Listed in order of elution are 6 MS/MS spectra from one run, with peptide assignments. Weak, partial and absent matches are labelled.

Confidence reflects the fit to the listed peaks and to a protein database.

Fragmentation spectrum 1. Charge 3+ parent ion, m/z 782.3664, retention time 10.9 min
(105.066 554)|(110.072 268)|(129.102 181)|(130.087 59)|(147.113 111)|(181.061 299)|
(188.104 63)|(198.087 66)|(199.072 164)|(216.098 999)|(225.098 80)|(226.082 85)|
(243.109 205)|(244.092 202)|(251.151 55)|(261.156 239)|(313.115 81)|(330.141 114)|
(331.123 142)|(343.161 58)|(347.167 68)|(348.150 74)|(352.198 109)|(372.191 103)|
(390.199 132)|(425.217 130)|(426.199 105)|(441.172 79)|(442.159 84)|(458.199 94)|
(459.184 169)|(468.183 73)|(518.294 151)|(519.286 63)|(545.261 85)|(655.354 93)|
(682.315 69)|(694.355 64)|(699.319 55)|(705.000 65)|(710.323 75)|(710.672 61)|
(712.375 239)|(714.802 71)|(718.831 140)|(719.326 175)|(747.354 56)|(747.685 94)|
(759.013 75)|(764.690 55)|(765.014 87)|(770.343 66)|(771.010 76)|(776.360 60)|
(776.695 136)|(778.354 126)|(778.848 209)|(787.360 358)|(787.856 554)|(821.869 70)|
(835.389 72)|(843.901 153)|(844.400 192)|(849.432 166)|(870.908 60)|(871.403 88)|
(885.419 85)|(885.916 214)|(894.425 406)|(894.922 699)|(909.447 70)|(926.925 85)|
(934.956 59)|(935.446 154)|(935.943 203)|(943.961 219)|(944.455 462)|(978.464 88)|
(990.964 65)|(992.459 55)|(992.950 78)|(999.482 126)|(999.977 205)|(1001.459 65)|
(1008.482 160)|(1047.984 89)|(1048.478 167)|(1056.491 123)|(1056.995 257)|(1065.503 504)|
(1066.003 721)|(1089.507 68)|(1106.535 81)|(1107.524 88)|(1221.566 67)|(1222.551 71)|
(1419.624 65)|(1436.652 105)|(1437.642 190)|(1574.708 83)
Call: SQNQ(+0.98)VTIHSQDQEHGHKENK
Match probability: 0.90
Lower-ranked matches: SQN(+0.98)QVTIHSQDQEHGHKENK, 0.05
Modifications: deamidation on Q4
Calculated mass: 2344.0792 Da
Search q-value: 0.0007
Organism: Homo sapiens
Labelled peaks under the best match:
y1: 147.11
y2: 261.16
y3: 390.20
y4: 518.29
y5: 655.35
y6: 712.38
y7: 849.43
y7 2+: 425.22
y9: 1106.54
y10: 1221.57
y12: 1436.65
y12 2+: 718.83
y13 2+: 787.36
y14 2+: 843.90
y15 2+: 894.43
y16 2+: 943.96
y17 2+: 1008.48
y18 2+: 1065.50
y18 3+: 710.67
b2: 216.10
b3: 330.14
b4: 459.18
b8: 909.45
y1-H2O: 129.10
y1-NH3: 130.09
y3-H2O: 372.19
y9-NH3: 1089.51
y9-NH3 2+: 545.26
y12-NH3: 1419.62
y12-NH3 2+: 710.32
y13-H2O 2+: 778.35
y13-NH3 2+: 778.85
y14-NH3 2+: 835.39
y15-H2O 2+: 885.42
y15-NH3 2+: 885.92
y16-H2O 2+: 934.96
y16-NH3 2+: 935.45
y17-H2O 2+: 999.48
y17-NH3 2+: 999.98
y18-H2O 2+: 1056.49
y18-NH3 2+: 1057.00
b2-H2O: 198.09
b2-NH3: 199.07
b3-NH3: 313.12
b4-H2O: 441.17
b4-NH3: 442.16
a2: 188.10
prec-H2O 3+: 776.36
prec-NH3 3+: 776.70
int(HS): 225.10
int(QN): 243.11
int(NQ(+0.98)): 244.09
int(IH): 251.15
int(SQD): 331.12
int(NQ(+0.98)V): 343.16
int(TIH): 352.20
int(HSQD): 468.18
immonium H: 110.07
y12 2+ 13C: 719.33
y13 2+ 13C: 787.86
y14 2+ 13C: 844.40
y15 2+ 13C: 894.92
y16-NH3 2+ 13C: 935.94
y16 2+ 13C: 944.46
y18 2+ 13C: 1066.00

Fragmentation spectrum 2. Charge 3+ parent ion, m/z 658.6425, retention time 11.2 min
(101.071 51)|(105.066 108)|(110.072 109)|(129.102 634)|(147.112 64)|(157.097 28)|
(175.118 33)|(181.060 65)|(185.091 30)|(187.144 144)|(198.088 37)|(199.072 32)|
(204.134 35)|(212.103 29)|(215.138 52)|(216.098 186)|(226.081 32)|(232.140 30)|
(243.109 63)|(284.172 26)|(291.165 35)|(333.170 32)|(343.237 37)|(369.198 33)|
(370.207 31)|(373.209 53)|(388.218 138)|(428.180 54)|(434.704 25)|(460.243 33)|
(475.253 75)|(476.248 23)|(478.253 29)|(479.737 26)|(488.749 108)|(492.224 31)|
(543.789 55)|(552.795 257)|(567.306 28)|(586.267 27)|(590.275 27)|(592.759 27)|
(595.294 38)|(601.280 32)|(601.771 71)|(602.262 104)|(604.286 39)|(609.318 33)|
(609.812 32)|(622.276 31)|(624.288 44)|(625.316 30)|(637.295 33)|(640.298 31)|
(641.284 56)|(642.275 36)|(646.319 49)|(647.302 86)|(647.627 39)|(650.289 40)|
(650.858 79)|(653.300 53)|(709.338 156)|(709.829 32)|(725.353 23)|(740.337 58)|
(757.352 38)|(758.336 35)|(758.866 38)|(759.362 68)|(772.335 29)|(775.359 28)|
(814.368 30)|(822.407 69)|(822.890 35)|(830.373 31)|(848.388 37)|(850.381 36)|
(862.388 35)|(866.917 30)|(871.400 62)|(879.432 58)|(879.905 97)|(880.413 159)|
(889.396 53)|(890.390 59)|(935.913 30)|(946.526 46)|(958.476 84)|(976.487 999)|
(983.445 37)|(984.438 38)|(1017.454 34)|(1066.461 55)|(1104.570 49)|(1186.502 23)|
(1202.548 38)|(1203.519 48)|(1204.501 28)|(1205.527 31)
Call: SQNQVTIHSQ(+0.98)DQEHGHK
Match probability: 0.90
Lower-ranked matches: SQNQVTIHSQDQ(+0.98)EHGHK, 0.05
Modifications: deamidation on Q10
Calculated mass: 1972.8987 Da
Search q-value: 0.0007
Organism: Homo sapiens
Labelled peaks under the best match:
y1: 147.11
y2: 284.17
y4: 478.25
y7: 850.38
y9: 1066.46
y10: 1203.52
y10 2+: 602.26
y12 2+: 709.34
y13 2+: 758.87
y14 2+: 822.89
y15 2+: 879.91
b2: 216.10
y1-H2O: 129.10
y4-H2O: 460.24
y5-NH3: 590.28
y10-NH3: 1186.50
y11-NH3 2+: 650.29
y14-NH3 2+: 814.37
y15-NH3 2+: 871.40
b2-H2O: 198.09
b2-NH3: 199.07
b6-H2O: 640.30
b6-NH3: 641.28
immonium Q: 101.07
immonium H: 110.07
y13 2+ 13C: 759.36
y15 2+ 13C: 880.41

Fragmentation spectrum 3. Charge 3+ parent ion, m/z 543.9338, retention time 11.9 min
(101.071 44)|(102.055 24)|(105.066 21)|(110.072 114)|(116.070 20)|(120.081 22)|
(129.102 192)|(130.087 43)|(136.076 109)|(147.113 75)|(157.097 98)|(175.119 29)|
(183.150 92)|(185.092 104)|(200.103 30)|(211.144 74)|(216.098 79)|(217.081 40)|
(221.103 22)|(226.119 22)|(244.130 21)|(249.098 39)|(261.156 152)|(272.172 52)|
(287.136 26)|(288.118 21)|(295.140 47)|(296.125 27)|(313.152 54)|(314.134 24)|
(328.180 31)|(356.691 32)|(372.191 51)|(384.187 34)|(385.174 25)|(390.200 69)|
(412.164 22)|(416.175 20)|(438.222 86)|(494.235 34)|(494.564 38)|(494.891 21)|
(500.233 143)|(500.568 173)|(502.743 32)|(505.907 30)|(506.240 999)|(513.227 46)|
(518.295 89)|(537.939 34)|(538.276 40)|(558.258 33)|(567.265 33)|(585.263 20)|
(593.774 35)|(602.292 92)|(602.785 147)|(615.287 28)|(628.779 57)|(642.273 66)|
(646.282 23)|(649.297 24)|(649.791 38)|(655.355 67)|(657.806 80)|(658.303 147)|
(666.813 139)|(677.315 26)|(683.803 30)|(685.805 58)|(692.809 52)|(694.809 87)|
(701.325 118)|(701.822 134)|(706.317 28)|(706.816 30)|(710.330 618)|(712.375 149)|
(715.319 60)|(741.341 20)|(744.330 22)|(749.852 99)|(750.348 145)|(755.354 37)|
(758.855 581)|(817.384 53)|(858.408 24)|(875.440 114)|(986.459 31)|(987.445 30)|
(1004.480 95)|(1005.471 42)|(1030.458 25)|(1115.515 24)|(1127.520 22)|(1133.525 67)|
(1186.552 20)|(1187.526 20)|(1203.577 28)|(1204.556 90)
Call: IPSQAQ(+0.98)EYGHKENK
Match probability: 0.99
Lower-ranked matches: none
Modifications: deamidation on Q6
Calculated mass: 1628.7794 Da
Organism: Homo sapiens
Labelled peaks:
y1: 147.11
y2: 261.16
y3: 390.20
y4: 518.30
y5: 655.36
y5 2+: 328.18
y6: 712.38
y6 2+: 356.69
y7: 875.44
y7 2+: 438.22
y8: 1004.48
y8 2+: 502.74
y9: 1133.53
y9 2+: 567.27
y10: 1204.56
y10 2+: 602.79
y11 2+: 666.81
y12 2+: 710.33
y13 2+: 758.86
y13 3+: 506.24
b2: 211.14
b7: 755.35
y1-H2O: 129.10
y1-NH3: 130.09
y2-NH3: 244.13
y3-H2O: 372.19
y7-NH3: 858.41
y8-NH3: 987.45
y8-NH3 2+: 494.24
y9-H2O: 1115.52
y9-H2O 2+: 558.26
y10-H2O: 1186.55
y10-NH3: 1187.53
y10-H2O 2+: 593.77
y11-H2O 2+: 657.81
y11-NH3 2+: 658.30
y12-H2O 2+: 701.33
y12-NH3 2+: 701.82
y13-H2O 2+: 749.85
y13-NH3 2+: 750.35
a2: 183.15
int(PS-CO): 157.10
int(PS): 185.09
int(QA): 200.10
int(SQ): 216.10
int(SQA): 287.14
int(PSQ-H2O): 295.14
int(PSQ): 313.15
int(PSQA): 384.19
int(SQAQ(+0.98)): 416.18
int(PSQAQ(+0.98)): 513.23
int(PSQAQ(+0.98)E): 642.27
immonium Q: 101.07
immonium E: 102.06
immonium H: 110.07
immonium Y: 136.08

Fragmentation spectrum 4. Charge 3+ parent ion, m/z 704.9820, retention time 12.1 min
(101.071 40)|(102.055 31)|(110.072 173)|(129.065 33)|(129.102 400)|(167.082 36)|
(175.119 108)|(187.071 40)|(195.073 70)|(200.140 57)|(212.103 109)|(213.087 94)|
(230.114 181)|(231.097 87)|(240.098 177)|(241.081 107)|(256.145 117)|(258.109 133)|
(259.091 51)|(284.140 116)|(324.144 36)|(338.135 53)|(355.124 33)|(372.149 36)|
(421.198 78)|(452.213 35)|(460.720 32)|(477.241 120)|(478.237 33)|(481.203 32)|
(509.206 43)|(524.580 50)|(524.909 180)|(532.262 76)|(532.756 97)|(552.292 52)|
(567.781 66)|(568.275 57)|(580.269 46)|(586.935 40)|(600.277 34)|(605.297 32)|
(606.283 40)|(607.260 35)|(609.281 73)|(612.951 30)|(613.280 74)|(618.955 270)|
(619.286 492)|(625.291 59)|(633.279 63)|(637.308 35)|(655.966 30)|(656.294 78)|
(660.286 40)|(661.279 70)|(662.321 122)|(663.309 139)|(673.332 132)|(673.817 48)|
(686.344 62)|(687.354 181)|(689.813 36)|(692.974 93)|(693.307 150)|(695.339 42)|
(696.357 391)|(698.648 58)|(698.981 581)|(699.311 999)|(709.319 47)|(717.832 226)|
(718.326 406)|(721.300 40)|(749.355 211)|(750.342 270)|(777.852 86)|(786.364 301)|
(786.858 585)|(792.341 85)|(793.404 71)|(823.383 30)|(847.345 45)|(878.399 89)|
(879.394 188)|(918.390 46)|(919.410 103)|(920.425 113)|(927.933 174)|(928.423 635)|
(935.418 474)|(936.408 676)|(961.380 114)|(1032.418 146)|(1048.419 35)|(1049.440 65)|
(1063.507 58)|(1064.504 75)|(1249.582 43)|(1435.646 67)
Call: QEPWHGENAKGESGQ(+0.98)STNR
Match probability: 0.80
Lower-ranked matches: QEPWHGEN(+0.98)AKGESGQSTNR, 0.10; QEPWHGENAKGESGQSTN(+0.98)R, 0.05
Organism: Homo sapiens
Labelled peaks under the best match:
y1: 175.12
y4: 477.24
y5: 606.28
y6: 663.31
y7: 750.34
y8: 879.39
y9: 936.41
y10: 1064.50
y10 2+: 532.76
y11 2+: 568.28
y12: 1249.58
y12 2+: 625.29
y13 2+: 689.81
y14: 1435.65
y14 2+: 718.33
y15 2+: 786.86
y16 3+: 586.94
y17 2+: 928.42
y17 3+: 619.29
b2: 258.11
b9: 1049.44
y9-H2O: 918.39
y14-H2O 2+: 709.32
y15-H2O 2+: 777.85
y17-H2O 2+: 919.41
b2-H2O: 240.10
b2-NH3: 241.08
b3-NH3: 338.14
b5-H2O: 660.29
b5-NH3: 661.28
b7-NH3: 847.35
b8-NH3: 961.38
b8-NH3 2+: 481.20
b9-NH3: 1032.42
b10-H2O 2+: 580.27
b11-NH3 2+: 609.28
a1: 101.07
a2: 230.11
prec-H2O 3+: 698.98
prec-NH3 3+: 699.31
int(GE): 187.07
int(AK): 200.14
int(PW-CO): 256.15
int(PW): 284.14
int(PWH): 421.20
immonium E: 102.06
immonium H: 110.07

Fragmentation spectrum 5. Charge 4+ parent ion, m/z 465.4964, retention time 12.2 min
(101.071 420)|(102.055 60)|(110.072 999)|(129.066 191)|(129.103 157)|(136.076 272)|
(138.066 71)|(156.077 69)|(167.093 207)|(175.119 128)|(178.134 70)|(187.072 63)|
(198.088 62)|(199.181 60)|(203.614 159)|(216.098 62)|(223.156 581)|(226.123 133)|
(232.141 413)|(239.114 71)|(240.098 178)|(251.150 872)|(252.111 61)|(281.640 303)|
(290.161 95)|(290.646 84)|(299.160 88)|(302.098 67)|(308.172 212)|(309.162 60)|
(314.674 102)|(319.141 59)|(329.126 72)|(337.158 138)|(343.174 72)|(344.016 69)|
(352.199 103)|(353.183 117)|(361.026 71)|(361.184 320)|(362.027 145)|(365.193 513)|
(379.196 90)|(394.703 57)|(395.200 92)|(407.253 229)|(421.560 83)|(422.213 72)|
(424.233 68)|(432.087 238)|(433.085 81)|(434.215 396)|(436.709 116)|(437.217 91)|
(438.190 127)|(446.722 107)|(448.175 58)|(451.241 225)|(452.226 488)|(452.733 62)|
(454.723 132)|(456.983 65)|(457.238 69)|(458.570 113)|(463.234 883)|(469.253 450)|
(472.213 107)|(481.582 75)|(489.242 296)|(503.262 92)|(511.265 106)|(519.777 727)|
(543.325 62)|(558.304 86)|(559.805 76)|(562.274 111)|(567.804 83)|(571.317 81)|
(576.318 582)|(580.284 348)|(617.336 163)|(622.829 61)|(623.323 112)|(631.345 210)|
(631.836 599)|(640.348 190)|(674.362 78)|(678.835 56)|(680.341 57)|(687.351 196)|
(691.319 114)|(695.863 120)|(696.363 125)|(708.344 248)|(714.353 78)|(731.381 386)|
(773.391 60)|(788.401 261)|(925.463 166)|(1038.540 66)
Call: HLGGSQQLLH(+57.02)NKQEGR
Match probability: 0.70
Lower-ranked matches: HLGGSQQLLHNK(+57.02)QEGR, 0.05
Labelled peaks under the best match:
y1: 175.12
y2: 232.14
y3: 361.18
y4: 489.24
y5: 617.34
y6: 731.38
y7: 925.46
y7 2+: 463.23
y7 3+: 309.16
y8: 1038.54
y8 2+: 519.78
y9 2+: 576.32
y10 2+: 640.35
b2: 251.15
b3: 308.17
b4: 365.19
b5: 452.23
b6: 580.28
b6 2+: 290.65
b7: 708.34
y3-H2O: 343.17
y4-NH3: 472.21
y6-NH3: 714.35
y7-NH3 2+: 454.72
y8-NH3 2+: 511.27
y9-NH3 2+: 567.80
y10-H2O 2+: 631.35
y10-NH3 2+: 631.84
y11-NH3 2+: 695.86
b3-H2O: 290.16
b5-H2O: 434.22
b6-H2O: 562.27
b6-H2O 2+: 281.64
b7-NH3: 691.32
a2: 223.16
a5: 424.23
int(EG): 187.07
int(SQ-H2O): 198.09
int(SQ): 216.10
int(LH(+57.02)N): 422.21
int(SQQL): 457.24
immonium Q: 101.07
immonium E: 102.06
immonium H: 110.07
y11-NH3 2+ 13C: 696.36

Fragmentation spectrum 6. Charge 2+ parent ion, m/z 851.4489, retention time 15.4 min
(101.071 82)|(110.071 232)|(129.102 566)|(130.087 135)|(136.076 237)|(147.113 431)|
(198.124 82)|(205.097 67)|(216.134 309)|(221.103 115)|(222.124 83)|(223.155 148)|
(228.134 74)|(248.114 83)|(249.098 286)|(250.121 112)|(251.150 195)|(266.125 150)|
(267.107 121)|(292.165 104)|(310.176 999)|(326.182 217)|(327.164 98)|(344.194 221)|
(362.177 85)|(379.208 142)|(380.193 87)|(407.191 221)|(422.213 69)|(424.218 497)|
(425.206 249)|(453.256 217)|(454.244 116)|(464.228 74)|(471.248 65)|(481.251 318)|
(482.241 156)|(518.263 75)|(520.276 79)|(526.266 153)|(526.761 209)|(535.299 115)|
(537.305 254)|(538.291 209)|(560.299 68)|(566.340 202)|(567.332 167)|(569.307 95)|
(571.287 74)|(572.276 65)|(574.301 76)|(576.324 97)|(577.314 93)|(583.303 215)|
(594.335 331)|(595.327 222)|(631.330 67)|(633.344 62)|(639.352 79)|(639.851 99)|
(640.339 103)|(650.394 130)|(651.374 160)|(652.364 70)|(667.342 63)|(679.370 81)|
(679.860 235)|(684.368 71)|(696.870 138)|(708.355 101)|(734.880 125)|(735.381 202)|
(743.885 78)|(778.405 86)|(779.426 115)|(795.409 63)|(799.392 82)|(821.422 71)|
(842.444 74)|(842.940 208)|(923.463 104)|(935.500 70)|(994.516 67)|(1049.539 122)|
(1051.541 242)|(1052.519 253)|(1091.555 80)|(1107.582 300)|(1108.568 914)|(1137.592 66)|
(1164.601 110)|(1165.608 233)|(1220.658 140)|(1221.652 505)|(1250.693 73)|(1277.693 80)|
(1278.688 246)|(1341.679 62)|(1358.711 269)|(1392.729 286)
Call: SKQHLGGSQQ(+0.98)LLNYK
Match probability: 0.95
Lower-ranked matches: none
Modifications: deamidation on Q10
Calculated mass: 1700.8846 Da
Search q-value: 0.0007
Organism: Homo sapiens
Labelled peaks:
y1: 147.11
y2: 310.18
y3: 424.22
y4: 537.31
y5: 650.39
y6: 779.43
y7 2+: 454.24
y8: 994.52
y9: 1051.54
y9 2+: 526.27
y10: 1108.57
y11: 1221.65
y12: 1358.71
y12 2+: 679.86
y13 2+: 743.89
b2: 216.13
b3: 344.19
b4: 481.25
b5: 594.34
b8: 795.41
b9: 923.46
b10: 1052.52
b10 2+: 526.76
b11: 1165.61
b11 2+: 583.30
b12: 1278.69
b12 2+: 639.85
b13: 1392.73
b13 2+: 696.87
b14 2+: 778.41
y1-H2O: 129.10
y1-NH3: 130.09
y2-H2O: 292.17
y3-NH3: 407.19
y4-NH3: 520.28
y10-NH3: 1091.56
y12-NH3: 1341.68
y13-H2O 2+: 734.88
y13-NH3 2+: 735.38
b2-H2O: 198.12
b3-H2O: 326.18
b3-NH3: 327.16
b4-NH3: 464.23
b5-H2O: 576.32
b5-NH3: 577.31
b6-H2O: 633.34
b11-H2O 2+: 574.30
b12-NH3 2+: 631.33
a4: 453.26
a5: 566.34
a12: 1250.69
prec-H2O 2+: 842.44
prec-NH3 2+: 842.94
int(HL-CO): 223.16
int(LN): 228.13
int(HL): 251.15
int(QH): 266.13
int(QHL): 379.21
immonium Q: 101.07
immonium H: 110.07
immonium Y: 136.08

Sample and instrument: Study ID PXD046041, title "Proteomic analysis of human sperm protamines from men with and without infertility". The biological source of the sample is Homo sapiens. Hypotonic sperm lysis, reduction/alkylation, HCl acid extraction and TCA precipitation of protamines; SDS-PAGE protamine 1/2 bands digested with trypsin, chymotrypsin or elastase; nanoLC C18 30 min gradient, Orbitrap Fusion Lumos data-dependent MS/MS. Sample conditions: material: sperm; extract: acid-extracted protamines, gel bands of protamine 1 and 2. The proteins underwent trypsin digestion. Instrument used: Orbitrap Fusion Lumos.